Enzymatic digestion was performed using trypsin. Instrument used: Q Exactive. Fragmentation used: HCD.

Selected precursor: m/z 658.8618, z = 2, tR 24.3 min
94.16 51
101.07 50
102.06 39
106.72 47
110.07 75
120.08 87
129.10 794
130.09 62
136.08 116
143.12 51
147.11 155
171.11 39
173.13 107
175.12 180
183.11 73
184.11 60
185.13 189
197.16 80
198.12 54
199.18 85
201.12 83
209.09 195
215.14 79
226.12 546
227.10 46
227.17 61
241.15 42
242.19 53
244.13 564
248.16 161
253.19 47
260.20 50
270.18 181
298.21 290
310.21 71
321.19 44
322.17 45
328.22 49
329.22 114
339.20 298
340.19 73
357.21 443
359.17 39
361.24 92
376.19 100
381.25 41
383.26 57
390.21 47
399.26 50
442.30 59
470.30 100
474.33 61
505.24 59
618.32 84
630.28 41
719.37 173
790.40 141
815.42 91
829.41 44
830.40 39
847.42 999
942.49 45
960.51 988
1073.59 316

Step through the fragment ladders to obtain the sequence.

The precursor ion (m/z 658.8618, charge 2+) has a neutral mass of 1315.709 Da.

y-ion ladder, read starting at the C-terminus, from H2O plus a proton (19.018):
y1 175.12: +156.10 = R
y3 376.19: +201.07 = a gap (could be N + S, in either order)
y4 505.24: +129.05 = E
y5 618.32: +113.08 = L/I
y6 719.37: +101.05 = T
y7 790.40: +71.03 = A
y8 847.42: +57.02 = G
y9 960.51: +113.09 = L/I
y10 1073.59: +113.08 = L/I
Subtracting the last y ion from MH+: 243.13 = a gap (could be D + K, or R + S, in either order)

Here is the b series, read from the N-terminus and starting from a proton (1.007):
b2 244.13: +243.12 = a gap (could be D + K, or R + S, in either order)
b3 357.21: +113.08 = L/I
b4 470.30: +113.09 = L/I

Reading, N- to C-terminus: [gap 243.12]LLGATLE[gap 201.07]R (unresolved stretches are given as masses). Read L as L or I.

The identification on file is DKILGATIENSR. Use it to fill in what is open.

- DK: calculated 243.122, observed 243.12
- NS: calculated 201.075, observed 201.07
The peptide's calculated mass is 1315.710 Da.

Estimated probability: 0.99
Ion assignments: 847.42 = y8 | 960.51 = y9 | 244.13 = b2 | 226.12 = b2-H2O | 357.21 = b3 | 1073.59 = y10 | 339.20 = b3-H2O | 175.12 = y1 | 719.37 = y6 | 790.40 = y7 | 329.22 = a3 | 376.19 = y3 | 470.30 = b4 | 199.18 = IL-CO internal | 618.32 = y5 | 215.14 = TI internal | 340.19 = b3-NH3 | 227.17 = IL internal | 442.30 = a4 | 505.24 = y4 | 242.19 = KI internal | 143.12 = LG-CO internal | 227.10 = b2-NH3 | 942.49 = y9-H2O | 829.41 = y8-H2O | 359.17 = y3-NH3 | 830.40 = y8-NH3 | 102.06 = immonium E | 171.11 = LG internal